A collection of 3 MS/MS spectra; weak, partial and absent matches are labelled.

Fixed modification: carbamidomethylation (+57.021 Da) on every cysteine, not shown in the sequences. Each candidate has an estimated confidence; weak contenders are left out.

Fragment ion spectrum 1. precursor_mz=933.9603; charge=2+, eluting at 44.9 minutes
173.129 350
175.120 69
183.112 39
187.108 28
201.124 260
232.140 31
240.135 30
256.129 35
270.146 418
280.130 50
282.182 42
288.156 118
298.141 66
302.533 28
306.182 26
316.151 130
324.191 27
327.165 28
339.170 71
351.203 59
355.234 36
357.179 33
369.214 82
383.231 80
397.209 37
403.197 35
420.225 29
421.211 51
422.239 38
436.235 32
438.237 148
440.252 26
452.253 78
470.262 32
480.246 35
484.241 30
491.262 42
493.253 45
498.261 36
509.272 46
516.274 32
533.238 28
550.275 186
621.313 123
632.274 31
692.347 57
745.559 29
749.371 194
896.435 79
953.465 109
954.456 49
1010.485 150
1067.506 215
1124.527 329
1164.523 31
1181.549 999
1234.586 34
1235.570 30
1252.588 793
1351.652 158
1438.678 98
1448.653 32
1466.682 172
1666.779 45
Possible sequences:
- SISIS[Formyl]VAGGGGGFGAAGGFGGR (90%)
Error: +2.2 ppm
Bond coverage: 19 of 21
Species: Homo sapiens
Precursor neutral mass: 1865.906 Da
Residues the ladder does not order: S1-I2, F19-G20
Fragment ions:
- y1, 175.120
- y2, 232.140
- y4, 436.235
- y5, 493.253
- y6, 550.275
- y7, 621.313
- y8, 692.347
- y9, 749.371
- y10, 896.435
- y11, 953.465
- y12, 1010.485
- y13, 1067.506
- y14, 1124.527
- y15, 1181.549
- y16, 1252.588
- y17, 1351.652
- y18, 1466.682
- b2, 201.124
- b3, 288.156
- b5, 516.274
- y15-NH3, 1164.523
- y16-NH3, 1235.570
- b2-H2O, 183.112
- b3-H2O, 270.146
- b4-H2O, 383.231
- b5-H2O, 498.261
- a2, 173.129
- int. SIS[Formyl]-H2O, 298.141
- int. SIS[Formyl], 316.151

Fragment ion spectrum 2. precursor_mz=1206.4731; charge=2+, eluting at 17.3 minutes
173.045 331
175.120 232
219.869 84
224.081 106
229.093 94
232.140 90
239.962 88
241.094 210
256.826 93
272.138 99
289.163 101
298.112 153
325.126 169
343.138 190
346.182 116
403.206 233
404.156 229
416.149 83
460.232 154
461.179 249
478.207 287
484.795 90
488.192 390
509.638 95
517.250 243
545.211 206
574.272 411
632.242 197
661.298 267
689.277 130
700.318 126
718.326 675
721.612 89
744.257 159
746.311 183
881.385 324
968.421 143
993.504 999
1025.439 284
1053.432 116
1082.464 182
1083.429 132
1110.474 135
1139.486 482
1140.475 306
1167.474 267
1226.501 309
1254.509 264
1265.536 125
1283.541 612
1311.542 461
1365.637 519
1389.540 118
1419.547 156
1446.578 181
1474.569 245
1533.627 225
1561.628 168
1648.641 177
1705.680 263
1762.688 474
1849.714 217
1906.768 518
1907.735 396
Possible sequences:
- GGGGGGYGSGGSS[Formyl]YGSGGGSYGSGGGGGGGR (40%)
- GGGGGGYGSGGS[Formyl]SYGSGGGSYGSGGGGGGGR (25%)
- GGGGGGYGSGGSSYGS[Formyl]GGGSYGSGGGGGGGR (20%)
The fragments leave the site open.
Species: Homo sapiens
Precursor neutral mass: 2410.932 Da
Fragment ions for the leading candidate:
- y1, 175.120
- y2, 232.140
- y3, 289.163
- y4, 346.182
- y5, 403.206
- y6, 460.232
- y7, 517.250
- y8, 574.272
- y9, 661.298
- y10, 718.326
- y11, 881.385
- y12, 968.421
- y13, 1025.439
- y14, 1082.464
- y15, 1139.486
- y16, 1226.501
- y17, 1283.541
- y18, 1446.578
- y19, 1561.628
- y20, 1648.641
- y21, 1705.680
- y22, 1762.688
- y23, 1849.714
- y24, 1906.768
- b4, 229.093
- b6, 343.138
- y3-NH3, 272.138
- y10-H2O, 700.318
- y17-H2O, 1265.536
- y27-H2O 2+, 1083.429
- b6-H2O, 325.126
- b7-H2O, 488.192
- b8-H2O, 545.211
- b9-H2O, 632.242
- b10-H2O, 689.277

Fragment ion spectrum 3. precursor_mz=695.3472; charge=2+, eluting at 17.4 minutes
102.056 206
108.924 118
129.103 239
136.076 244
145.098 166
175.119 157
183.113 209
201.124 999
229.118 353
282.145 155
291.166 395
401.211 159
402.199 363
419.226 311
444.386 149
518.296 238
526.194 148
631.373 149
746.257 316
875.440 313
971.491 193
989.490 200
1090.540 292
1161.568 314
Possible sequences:
- EVATNS[Formyl]ELVQSGK (85%)
Error: +1.1 ppm
Bond coverage: 8 of 12
Precursor neutral mass: 1388.680 Da
Residues the ladder does not order: E1-V2, S6-E7, S11-K13
Fragment ions:
- y3, 291.166
- y4, 419.226
- y5, 518.296
- y6, 631.373
- y8, 875.440
- y9, 989.490
- y10, 1090.540
- y11, 1161.568
- b2, 229.118
- b4, 401.211
- y1-H2O, 129.103
- y4-NH3, 402.199
- y9-H2O, 971.491
- b3-H2O, 282.145
- a1, 102.056
- a2, 201.124

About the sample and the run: The sample was obtained from Toxoplasma gondii RH. Recorded for this sample: strain: RH TIR1; material: tachyzoites grown in human foreskin fibroblasts; genotype: parental (RHTIR1); treatment: no auxin (IAA); time: 48 h post-infection; extract: anti-HA immunoprecipitate. Proteins were digested with trypsin. Setup: Q Exactive HF, HCD.